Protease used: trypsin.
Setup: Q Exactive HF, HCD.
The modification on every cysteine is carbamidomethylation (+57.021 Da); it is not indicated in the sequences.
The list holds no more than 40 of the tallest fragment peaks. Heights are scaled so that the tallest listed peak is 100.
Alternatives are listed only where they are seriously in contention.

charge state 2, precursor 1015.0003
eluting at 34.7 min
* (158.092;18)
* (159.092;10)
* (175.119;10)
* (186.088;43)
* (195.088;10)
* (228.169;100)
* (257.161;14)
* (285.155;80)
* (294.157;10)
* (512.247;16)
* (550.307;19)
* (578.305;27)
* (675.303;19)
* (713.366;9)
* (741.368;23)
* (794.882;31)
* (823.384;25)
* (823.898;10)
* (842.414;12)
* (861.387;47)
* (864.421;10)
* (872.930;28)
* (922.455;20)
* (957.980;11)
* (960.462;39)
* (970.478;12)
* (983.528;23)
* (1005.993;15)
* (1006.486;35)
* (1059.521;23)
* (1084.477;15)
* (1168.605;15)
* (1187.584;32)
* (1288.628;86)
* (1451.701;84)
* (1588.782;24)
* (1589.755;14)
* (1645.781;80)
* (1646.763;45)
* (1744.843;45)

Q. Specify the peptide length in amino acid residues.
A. The peptide has 17 residues.

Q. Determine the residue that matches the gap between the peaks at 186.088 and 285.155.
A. The two peaks differ by 99.067; this matches valine (V), residue mass 99.068.

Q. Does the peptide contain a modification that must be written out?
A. No, none.

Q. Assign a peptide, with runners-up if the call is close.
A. NAVVGHYTQVVWYSSYR (99%)

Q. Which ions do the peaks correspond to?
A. {"y1": 175.119, "y4": 512.247, "y5": 675.303, "y6": 861.387, "y7": 960.462, "y8": 1059.521, "y9": 1187.584, "y10": 1288.628, "y11": 1451.701, "y12": 1588.782, "y12^2": 794.882, "y13": 1645.781, "y13^2": 823.384, "y14": 1744.843, "y14^2": 872.930, "y15^2": 922.455, "y16^2": 957.980, "b2": 186.088, "b3": 285.155, "b6": 578.305, "b7": 741.368, "b8": 842.414, "b9": 970.478, "b11": 1168.605, "y14-NH3^2": 864.421, "a2": 158.092, "a3": 257.161, "a6": 550.307, "prec-H2O^2": 1005.993, "prec-NH3^2": 1006.486, "GH internal": 195.088, "VGH internal": 294.157, "W immonium": 159.092}